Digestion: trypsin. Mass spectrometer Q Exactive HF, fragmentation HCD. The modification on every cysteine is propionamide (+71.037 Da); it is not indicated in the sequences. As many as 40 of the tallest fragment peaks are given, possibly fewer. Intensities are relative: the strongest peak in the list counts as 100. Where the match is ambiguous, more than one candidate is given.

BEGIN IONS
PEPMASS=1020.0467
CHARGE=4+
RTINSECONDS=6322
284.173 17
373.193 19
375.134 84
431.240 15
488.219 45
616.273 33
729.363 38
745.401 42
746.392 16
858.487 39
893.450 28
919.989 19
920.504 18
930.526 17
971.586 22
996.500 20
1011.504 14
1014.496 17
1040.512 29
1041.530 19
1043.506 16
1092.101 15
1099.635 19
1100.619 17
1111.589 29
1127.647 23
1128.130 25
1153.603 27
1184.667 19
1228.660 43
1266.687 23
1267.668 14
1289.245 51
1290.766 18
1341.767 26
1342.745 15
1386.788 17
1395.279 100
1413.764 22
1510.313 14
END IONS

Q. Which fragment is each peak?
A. y2 (284.17), internal-QML (373.19), b3 (375.13), y3 (431.24), b4 (488.22), b5 (616.27), b6 (729.36), y6 (745.40), y7 (858.49), y15^2 (920.50), y24^3 (930.53), y8 (971.59), y18^2 (1092.10), y9 (1099.64), y19^2 (1127.65), y10 (1228.66), y22^2 (1289.25), y11 (1341.77), y24-NH3^2 (1386.79), y24^2 (1395.28), y26^2 (1510.31)

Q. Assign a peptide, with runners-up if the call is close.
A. DQMLQIQNSTEPDPLLATLEKQEIIEQLLSNIFHK (90%)

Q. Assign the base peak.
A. The signal at m/z 1395.279 is annotated y24^2: the last 24 residues (PDPLLATLEKQEIIEQLLSNIFHK), charge 2+.